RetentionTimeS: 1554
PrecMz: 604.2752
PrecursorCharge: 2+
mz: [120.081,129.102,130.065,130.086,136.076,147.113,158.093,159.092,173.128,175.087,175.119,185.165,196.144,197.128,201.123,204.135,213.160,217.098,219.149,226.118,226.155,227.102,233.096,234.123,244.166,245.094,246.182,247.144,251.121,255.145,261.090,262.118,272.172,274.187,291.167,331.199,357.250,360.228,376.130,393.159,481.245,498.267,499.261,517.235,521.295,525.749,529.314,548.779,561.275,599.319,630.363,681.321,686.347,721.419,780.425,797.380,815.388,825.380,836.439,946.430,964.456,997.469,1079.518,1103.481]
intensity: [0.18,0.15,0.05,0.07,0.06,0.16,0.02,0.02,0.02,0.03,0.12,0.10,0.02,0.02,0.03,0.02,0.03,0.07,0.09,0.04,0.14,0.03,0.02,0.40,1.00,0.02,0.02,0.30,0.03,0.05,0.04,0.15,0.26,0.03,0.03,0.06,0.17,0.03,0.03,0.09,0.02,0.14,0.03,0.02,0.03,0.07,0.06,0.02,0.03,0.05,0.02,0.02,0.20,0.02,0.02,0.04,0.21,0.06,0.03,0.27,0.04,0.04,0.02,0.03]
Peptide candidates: {"NFMESTPEPR": "99%"}
Mods: none
Formula: C51H78N14O18S
Share of listed intensity explained: 39%
Backbone bonds with an ion: 7 of 9
Source protein: Band 4.1-like protein 2 (EPB41L2, O43491)
Organism: Homo sapiens
Measured neutral mass: 1206.536 Da
Order not fixed by the main ion series: N1-F2, P7-E8
Annotation:
234.123: a2
946.430: y8
272.172: y2
815.388: y7
686.347: y6
120.081: imm. F
262.118: b2
498.267: y4
175.119: y1
393.159: b3
255.145: y2-NH3
599.319: y5
797.380: y7-H2O
376.130: b3-NH3
245.094: b2-NH3
481.245: y4-NH3
158.093: y1-NH3

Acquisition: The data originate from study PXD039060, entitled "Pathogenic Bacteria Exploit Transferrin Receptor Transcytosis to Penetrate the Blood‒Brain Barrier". The sample material stems from Homo sapiens. Sample details: strain: HBMEC (human brain microvascular endothelial cells). The proteins were cleaved with trypsin. Setup: Q Exactive HF, HCD.